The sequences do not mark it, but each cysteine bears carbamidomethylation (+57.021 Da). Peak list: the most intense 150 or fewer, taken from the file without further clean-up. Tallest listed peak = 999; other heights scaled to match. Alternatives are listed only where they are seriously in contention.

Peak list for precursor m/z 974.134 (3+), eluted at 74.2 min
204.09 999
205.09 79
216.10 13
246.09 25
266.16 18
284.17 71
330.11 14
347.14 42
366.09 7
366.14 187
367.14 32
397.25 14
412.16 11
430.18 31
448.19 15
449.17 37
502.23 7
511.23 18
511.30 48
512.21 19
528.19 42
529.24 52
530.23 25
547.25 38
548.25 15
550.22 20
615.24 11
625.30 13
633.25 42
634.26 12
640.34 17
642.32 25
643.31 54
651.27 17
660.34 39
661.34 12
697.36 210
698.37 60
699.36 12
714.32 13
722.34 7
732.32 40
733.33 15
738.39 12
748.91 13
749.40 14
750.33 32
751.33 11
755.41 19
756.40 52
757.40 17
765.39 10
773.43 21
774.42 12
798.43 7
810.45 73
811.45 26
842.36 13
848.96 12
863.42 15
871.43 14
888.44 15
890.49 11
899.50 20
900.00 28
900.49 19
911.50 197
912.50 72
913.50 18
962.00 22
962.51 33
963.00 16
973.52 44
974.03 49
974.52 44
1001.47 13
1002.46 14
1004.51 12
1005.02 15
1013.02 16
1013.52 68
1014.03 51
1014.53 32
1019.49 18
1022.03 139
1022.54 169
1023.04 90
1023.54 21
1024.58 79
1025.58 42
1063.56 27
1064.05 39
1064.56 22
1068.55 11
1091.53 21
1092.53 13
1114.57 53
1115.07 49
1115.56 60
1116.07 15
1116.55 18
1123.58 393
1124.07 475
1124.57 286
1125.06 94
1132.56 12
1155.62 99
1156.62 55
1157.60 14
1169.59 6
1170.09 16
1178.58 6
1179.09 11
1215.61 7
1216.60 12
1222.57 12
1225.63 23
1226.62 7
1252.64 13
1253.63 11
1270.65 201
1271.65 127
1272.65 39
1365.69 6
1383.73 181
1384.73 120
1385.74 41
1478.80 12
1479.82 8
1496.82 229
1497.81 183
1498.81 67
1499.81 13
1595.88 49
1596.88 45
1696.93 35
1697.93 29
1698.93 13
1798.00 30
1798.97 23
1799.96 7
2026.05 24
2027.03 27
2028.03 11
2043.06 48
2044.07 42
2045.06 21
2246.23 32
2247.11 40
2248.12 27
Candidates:
- MNTTVLLDMITLGENIHK carrying about 876 Da of N-glycan of unsettled composition, taking the precursor as the M+1 isotope peak	probable
Precursor neutral mass: 2919.380 Da
Marked peaks: y2 at 284.17, y3 at 397.25, y4 at 511.30, y5 at 640.34, y6 at 697.36, y7 at 810.45, y8 at 911.50, y9 at 1024.58, y10 at 1155.62, y11 at 1270.65, y12 at 1383.73, y13 at 1496.82, y13 2+ at 748.91, y14 at 1595.88, y15 at 1696.93, y15 2+ at 848.96, y16 at 1798.00, y16 2+ at 899.50, b2 at 246.09, b3 at 347.14, b4 at 448.19, b5 at 547.25, b6 at 660.34, b7 at 773.43, b8 at 888.44, b9 at 1019.49, b10 at 1132.56, y2-H2O at 266.16, y11-H2O at 1252.64, y11-NH3 at 1253.63, y13-H2O at 1478.80, y16-H2O 2+ at 890.49, b3-NH3 at 330.11, b4-H2O at 430.18, b5-H2O at 529.24, b5-NH3 at 530.23, b6-H2O at 642.32, b6-NH3 at 643.31, b7-H2O at 755.41, b7-NH3 at 756.40, b8-NH3 at 871.43, b9-H2O at 1001.47, b9-NH3 at 1002.46, b10-H2O at 1114.57, b11-NH3 at 1216.60, HexNAc oxonium at 204.09, HexHexNAc oxonium at 366.14, Hex2HexNAc oxonium at 528.19, Y0 2+ at 1022.03, Y1 2+ at 1123.58, Y0 at 2043.06, int NT at 216.10, HexNAc oxonium iso1 at 205.09, HexHexNAc oxonium iso1 at 367.14, b5 iso1 at 548.25, b6 iso1 at 661.34, y6 iso1 at 698.37, y13 2+ iso1 at 749.40, b7-NH3 iso1 at 757.40, y7 iso1 at 811.45, y16 2+ iso1 at 900.00, y16 2+ iso2 at 900.49, y8 iso1 at 912.50, y8 iso2 at 913.50, Y0 2+ iso1 at 1022.54, Y0 2+ iso2 at 1023.04, Y0 2+ iso3 at 1023.54, y9 iso1 at 1025.58, b10-H2O iso1 at 1115.56, b10-H2O iso2 at 1116.55, Y1 2+ iso1 at 1124.07, Y1 2+ iso2 at 1124.57, Y1 2+ iso3 at 1125.06, y10 iso1 at 1156.62, y11 iso1 at 1271.65, y11 iso2 at 1272.65, y12 iso1 at 1384.73, y12 iso2 at 1385.74, y13 iso1 at 1497.81, y13 iso2 at 1498.81, y13 iso3 at 1499.81, y14 iso1 at 1596.88, y15 iso1 at 1697.93, y15 iso2 at 1698.93, Y0 iso1 at 2044.07, Y0 iso2 at 2045.06

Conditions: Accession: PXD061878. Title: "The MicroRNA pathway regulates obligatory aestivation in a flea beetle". The sample is from Psylliodes chrysocephalus. Recorded for this sample: material: whole body, adult females (pool of 4). Cleaved with trypsin. Spectra were recorded on Q Exactive using HCD fragmentation.